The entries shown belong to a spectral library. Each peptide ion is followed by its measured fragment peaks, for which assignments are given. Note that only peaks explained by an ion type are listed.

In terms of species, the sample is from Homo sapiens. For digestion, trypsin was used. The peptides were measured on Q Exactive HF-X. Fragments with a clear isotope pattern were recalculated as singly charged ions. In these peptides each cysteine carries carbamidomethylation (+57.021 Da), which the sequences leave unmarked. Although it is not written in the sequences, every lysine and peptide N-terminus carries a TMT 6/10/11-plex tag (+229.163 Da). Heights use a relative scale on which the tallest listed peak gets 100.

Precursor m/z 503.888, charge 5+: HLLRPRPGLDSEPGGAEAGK
102.055	18	immonium E
110.071	19	immonium H
155.082	8	PG internal
212.103	7	PGG internal
230.170	21	whole tag
376.276	21	y1
433.297	69	y2
633.377	4	y4
1006.556	20	b17(2+)
1367.812	9	b10-NH3
1384.839	49	b10
1471.871	10	b11
1572.918	38	a12
1582.902	9	b12-H2O
1600.913	80	b12
1697.965	16	b13
1736.977	7	b14-H2O
1754.986	47	b14
1784.015	21	a15
1793.997	4	b15-H2O
1812.009	100	b15
1855.052	19	a16
1883.047	23	b16
2012.087	6	b17
Confidence: 99%

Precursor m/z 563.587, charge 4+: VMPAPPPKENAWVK
104.053	6	immonium M
159.092	15	immonium W
230.170	100	whole tag
301.244	15	a1
329.239	34	b1
376.276	51	y1
460.279	48	b2
475.345	15	y2
557.333	6	b3
600.377	13	a4
628.370	35	b4
1429.858	15	y8
1526.914	16	y9
Confidence: 99%